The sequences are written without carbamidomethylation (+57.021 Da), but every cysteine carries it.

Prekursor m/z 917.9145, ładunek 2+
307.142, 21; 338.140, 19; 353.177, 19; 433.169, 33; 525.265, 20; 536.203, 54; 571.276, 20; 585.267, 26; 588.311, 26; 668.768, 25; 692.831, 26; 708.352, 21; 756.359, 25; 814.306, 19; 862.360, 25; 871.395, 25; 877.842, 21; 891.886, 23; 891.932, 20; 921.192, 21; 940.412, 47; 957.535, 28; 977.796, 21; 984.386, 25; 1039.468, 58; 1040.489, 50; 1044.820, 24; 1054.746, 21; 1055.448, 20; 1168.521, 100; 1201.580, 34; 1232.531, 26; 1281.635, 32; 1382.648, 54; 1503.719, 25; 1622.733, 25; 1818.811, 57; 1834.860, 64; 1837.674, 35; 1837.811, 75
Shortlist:
1. IASEMAHEAVELTSSEM	90%
Chemical formula: C75H123N19O30S2
Precursor mass error: +1.1 ppm
Share of listed intensity explained: 28%
Backbone bonds with an ion: 5 of 16
Cleavage: one end was not made by the enzyme
Order not fixed by the main ion series: I1-A6, H7-A9, L12-T13, S14-M17
Peak labels: y5-H2O at 536.203, b6-H2O at 585.267, b9 at 940.412, b10 at 1039.468, b11 at 1168.521, y11 at 1232.531, b13 at 1382.648

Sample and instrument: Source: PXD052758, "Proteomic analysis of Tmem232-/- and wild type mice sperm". Species of origin: Mus musculus. Sample details: material: sperm from caudal epididymis; time: 8 weeks old; multiplexed genotypes: Tmem232 knockout and wild type. The proteins had been digested by trypsin. The instrument in this experiment was timsTOF Pro. Where isotope peaks gave a fragment's charge, it was converted to its singly charged m/z.